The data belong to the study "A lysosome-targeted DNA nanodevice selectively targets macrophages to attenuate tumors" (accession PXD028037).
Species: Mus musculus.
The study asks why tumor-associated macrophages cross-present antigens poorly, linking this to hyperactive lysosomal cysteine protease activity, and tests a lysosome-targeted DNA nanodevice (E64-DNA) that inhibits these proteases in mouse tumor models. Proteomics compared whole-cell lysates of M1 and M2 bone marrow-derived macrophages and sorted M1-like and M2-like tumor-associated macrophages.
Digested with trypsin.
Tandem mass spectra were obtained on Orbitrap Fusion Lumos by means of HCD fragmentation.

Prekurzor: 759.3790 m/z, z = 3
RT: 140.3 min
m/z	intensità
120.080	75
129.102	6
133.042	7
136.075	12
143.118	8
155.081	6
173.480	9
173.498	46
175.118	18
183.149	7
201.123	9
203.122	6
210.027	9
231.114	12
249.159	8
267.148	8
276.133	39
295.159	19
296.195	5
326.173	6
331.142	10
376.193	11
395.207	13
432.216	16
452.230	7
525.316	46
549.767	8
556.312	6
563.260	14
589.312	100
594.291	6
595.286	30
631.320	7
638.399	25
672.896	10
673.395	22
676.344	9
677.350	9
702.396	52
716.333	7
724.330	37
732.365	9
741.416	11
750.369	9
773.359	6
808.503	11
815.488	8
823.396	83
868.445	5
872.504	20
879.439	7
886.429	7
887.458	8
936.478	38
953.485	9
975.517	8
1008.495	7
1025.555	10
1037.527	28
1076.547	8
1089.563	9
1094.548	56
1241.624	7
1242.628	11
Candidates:
  LSLQNC(cam)GLTEAGC(cam)GILPGM(ox)LR - 98%
Intensity explained: 33%
Protein: Ribonuclease inhibitor (Rnh1, Q91VI7)
Protein positions: 85-105
Protein's organism: Mus musculus
Neutral mass: 2275.115 Da
Residues whose order the peaks leave open: L1-S2, L3-N5, T9-A11, G12-C13, P17-L20
Fragment matches: {"589.312": "y5", "702.396": "y6", "525.316": "y5-CH4SO", "638.399": "y6-CH4SO", "872.504": "y8", "295.159": "y5 2+", "175.118": "y1", "808.503": "y8-CH4SO", "1025.555": "y10-CH4SO", "331.142": "int. C(cam)GL", "201.123": "b2", "1089.563": "y10", "815.488": "y7", "886.429": "b8", "133.042": "imm C(cam)", "716.333": "b6", "773.359": "b7", "556.312": "b5", "868.445": "b8-H2O", "296.195": "b3-H2O"}